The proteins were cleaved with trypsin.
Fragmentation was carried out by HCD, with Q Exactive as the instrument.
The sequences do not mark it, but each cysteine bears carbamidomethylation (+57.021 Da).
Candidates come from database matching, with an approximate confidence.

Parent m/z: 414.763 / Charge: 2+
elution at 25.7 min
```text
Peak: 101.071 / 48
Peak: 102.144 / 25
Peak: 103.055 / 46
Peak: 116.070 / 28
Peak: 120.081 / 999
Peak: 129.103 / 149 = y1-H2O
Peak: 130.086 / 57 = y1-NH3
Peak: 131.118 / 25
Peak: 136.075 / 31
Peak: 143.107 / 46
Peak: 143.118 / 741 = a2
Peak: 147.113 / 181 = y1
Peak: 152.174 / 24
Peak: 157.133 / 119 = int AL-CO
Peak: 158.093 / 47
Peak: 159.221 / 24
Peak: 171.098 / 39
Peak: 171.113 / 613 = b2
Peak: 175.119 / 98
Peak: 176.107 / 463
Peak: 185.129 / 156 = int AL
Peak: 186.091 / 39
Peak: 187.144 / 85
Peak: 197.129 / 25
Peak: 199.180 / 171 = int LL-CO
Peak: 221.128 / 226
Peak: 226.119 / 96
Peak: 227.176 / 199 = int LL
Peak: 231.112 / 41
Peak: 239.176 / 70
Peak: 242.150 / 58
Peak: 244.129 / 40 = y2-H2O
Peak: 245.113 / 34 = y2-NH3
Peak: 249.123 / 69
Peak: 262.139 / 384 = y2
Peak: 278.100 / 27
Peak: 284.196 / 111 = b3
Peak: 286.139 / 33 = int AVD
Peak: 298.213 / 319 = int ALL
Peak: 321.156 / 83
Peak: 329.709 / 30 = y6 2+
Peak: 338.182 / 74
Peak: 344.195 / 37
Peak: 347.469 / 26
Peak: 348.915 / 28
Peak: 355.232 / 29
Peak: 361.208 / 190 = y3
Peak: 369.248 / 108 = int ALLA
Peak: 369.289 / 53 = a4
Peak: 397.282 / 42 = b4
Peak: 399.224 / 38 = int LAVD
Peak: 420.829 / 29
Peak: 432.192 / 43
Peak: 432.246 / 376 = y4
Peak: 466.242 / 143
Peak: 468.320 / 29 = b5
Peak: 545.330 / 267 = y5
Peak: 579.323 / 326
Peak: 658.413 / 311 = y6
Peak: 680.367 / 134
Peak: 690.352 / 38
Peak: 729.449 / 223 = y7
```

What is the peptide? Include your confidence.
{"VALLAVDK": 0.99}

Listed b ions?
b2, b3, b4 and b5.

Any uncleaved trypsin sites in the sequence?
It has none.

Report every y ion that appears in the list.
y1, y2, y3, y4, y5, y6 and y7.